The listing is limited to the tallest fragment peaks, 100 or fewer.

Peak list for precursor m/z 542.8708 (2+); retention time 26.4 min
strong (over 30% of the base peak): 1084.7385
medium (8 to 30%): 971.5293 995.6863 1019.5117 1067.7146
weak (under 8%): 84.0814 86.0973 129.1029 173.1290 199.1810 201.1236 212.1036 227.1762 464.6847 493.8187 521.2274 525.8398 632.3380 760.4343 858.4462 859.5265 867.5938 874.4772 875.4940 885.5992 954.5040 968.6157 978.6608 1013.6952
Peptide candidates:
1. SLLKRLRKA | 0.85
Mods: none | Formula: C48H93N17O11 | Calculated monoisotopic mass: 1083.7240 Da | Bonds covered: 3 of 8 | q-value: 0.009 | Protein match: Small ribosomal subunit protein uS19 (RPS15, P62841) | Position in protein: 55-63 | Precursor neutral mass: 1083.727 Da | Order taken from the database: S1-L2, L3-R7
What each peak is:
201.1236 b2
867.5938 b7
995.6863 b8
978.6608 b8-NH3
173.1290 a2
1084.7385 parent
84.0814 immonium K-NH3
86.0973 immonium L/I

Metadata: Source species: Homo sapiens. Sample conditions: extract: MHC class I immunoprecipitated peptides. Enzyme: none (no digestion step). Instrument | orbitrap.